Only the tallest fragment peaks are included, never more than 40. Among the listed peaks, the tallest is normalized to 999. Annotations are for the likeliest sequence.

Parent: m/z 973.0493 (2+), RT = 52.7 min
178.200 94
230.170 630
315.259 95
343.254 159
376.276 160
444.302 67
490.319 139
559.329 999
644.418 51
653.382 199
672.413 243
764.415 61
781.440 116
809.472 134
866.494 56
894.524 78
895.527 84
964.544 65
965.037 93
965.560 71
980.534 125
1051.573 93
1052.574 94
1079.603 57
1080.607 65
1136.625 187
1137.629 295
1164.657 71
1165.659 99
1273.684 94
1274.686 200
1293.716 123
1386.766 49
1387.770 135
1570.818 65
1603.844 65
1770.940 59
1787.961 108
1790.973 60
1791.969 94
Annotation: {"y1": 376.276, "y2": 490.319, "y3": 653.382, "y4": 781.440, "y5": 894.524, "y6": 965.560, "y7": 1079.603, "y8": 1136.625, "y9": 1273.684, "y10": 1386.766, "b1": 343.254, "b2": 444.302, "b3": 559.329, "b4": 672.413, "b5": 809.472, "b6": 866.494, "b7": 980.534, "b8": 1051.573, "b9": 1164.657, "y4-NH3": 764.415, "a1": 315.259, "a4": 644.418, "precursor-NH3++": 964.544, "intact tag": 230.170, "y5 isotope": 895.527, "precursor-NH3++ isotope": 965.037, "b8 isotope": 1052.574, "y7 isotope": 1080.607, "b9 isotope": 1165.659}
Candidate: [TMT6plex]-LTDIHGNALQYNK[TMT6plex]
Probability: 0.99
Matched intensity: 77%; Neutral mass: 1944.084 Da

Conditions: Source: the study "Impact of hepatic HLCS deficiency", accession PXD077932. Sample source (organism): Mus musculus. Liver lysed in 8 M urea/TEAB, digested with LysC and trypsin, TMT 10-plex labelled, basic pH reverse-phase fractionation into 24 fractions, each run 2 h on Easy nLC 1200 with Orbitrap Fusion Lumos, HCD MS2. The protease here was trypsin. The peptide ions were fragmented by HCD; the mass spectrometer was Orbitrap Fusion Lumos.